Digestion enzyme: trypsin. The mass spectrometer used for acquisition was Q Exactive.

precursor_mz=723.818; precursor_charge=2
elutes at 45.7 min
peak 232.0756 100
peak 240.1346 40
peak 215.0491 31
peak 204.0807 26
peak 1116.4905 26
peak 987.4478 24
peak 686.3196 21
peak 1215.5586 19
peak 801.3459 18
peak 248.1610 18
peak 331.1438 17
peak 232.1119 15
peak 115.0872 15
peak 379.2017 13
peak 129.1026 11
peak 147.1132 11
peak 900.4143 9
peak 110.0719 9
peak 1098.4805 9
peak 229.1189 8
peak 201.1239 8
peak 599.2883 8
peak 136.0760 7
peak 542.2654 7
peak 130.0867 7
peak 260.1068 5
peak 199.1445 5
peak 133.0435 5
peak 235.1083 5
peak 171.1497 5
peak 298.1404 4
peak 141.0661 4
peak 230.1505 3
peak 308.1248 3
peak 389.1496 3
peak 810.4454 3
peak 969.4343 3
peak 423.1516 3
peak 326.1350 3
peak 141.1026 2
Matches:
  AC[Carbamidomethyl]VESVDSGYMTK, secure
Elemental formula: C59H95N15O23S2 | Theoretical neutral mass: 1445.6167 Da | Measured neutral mass: 1445.621 Da | Order not fixed by the main ion series: A1-C2
Marked peaks:
129.10,y1-18
130.09,y1-17
133.04,immonium C(cam)
136.08,immonium Y
147.11,y1
201.12,VE-28 internal
204.08,a2
229.12,VE internal
230.15,y2-18
232.08,b2
232.11,C[Carbamidomethyl]V-28 internal
248.16,y2
260.11,C[Carbamidomethyl]V internal
308.12,SGY internal
331.14,b3
379.20,y3
389.15,C[Carbamidomethyl]VE internal
423.15,DSGY internal
542.27,y4
599.29,y5
686.32,y6
801.35,y7
900.41,y8
969.43,y9-18
987.45,y9
1098.48,y10-18
1116.49,y10
1215.56,y11